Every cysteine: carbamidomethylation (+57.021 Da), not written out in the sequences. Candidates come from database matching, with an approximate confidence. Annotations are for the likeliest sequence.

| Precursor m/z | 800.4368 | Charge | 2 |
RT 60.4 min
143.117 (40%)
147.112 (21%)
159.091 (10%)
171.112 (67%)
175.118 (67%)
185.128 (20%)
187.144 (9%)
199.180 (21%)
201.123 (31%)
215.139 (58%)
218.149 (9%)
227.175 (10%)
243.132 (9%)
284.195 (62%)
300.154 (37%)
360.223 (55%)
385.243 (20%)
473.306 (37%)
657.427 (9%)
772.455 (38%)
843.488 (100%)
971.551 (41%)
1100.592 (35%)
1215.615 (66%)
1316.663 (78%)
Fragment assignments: 147.112 y1 +K, 218.149 y2 +A, 360.223 y4 +AA, 473.306 y5 +I, 657.427 y7 +AI, 772.455 y8 +D, 843.488 y9 +A, 971.551 y10 +Q, 1100.592 y11 +E, 1215.615 y12 +D, 1316.663 y13 +T, 171.112 b2 +GL, 284.195 b3 +L, 385.243 b4 +T, 201.123 y2-NH3, 143.117 a2, 185.128 internal AI, 187.144 internal LT-CO, 199.180 internal LL-CO, 215.139 internal LT, 227.175 internal LL, 300.154 internal DAI
Hits: {"GLLTDEQADAIIAAAK": 0.99}
PTMs: none
Elemental formula: C69H118N18O25
Backbone bonds with an ion: 12 of 15
Observed mass: 1598.859 Da
Residues the ladder does not order: G1-L2, A10-I11

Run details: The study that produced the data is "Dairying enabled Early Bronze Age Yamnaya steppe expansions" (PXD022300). Proteins were cut into peptides with trypsin. Run on Q Exactive HF.